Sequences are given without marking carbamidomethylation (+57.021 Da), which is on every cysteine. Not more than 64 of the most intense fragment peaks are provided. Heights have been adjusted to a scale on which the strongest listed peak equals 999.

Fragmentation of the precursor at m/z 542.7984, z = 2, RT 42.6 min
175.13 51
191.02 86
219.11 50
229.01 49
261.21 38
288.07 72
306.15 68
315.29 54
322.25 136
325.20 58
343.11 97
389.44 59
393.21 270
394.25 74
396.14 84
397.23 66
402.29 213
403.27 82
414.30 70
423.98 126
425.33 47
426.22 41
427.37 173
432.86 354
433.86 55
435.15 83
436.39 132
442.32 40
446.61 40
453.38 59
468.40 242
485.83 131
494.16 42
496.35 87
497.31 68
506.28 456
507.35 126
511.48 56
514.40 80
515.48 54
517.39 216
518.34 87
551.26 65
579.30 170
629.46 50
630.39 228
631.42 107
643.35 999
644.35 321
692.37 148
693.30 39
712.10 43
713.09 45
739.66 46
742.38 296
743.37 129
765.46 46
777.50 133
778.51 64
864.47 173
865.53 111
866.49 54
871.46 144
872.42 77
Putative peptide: GGVEVHLFAR, probability 0.99
Calculated mass: 1083.5825 Da | Precursor error: -0.3 ppm | Matched intensity: 51% | Bond coverage: 8 of 9 | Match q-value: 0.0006 | Source protein: Mitochondrial RNA binding complex 1 subunit (TCDM_03925, V5BHU4) | Residues: 176-185
Annotated peaks: 175.13 y1+, 229.01 y2-NH3+, 322.25 y5++, 325.20 b4-H2O+, 343.11 b4+, 393.21 y3+, 394.25 y3+ iso1, 436.39 y7++, 442.32 b5+, 485.83 y8++, 506.28 y4+, 507.35 y4+ iso1, 514.40 y9++, 551.26 a6+, 579.30 b6+, 643.35 y5+, 644.35 y5+ iso1, 692.37 b7+, 693.30 b7+ iso1, 742.38 y6+, 743.37 y6+ iso1, 871.46 y7+, 872.42 y7+ iso1

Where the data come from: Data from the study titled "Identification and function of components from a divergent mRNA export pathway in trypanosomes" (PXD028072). The sample comes from Trypanosoma cruzi Dm28c. Sample conditions: strain: Dm28c; treatment: pull-down bait TcSub2. Proteolysis: trypsin. Which instrument? LTQ Orbitrap XL ETD. Fragment masses are of low resolution, good to about 0.5 m/z.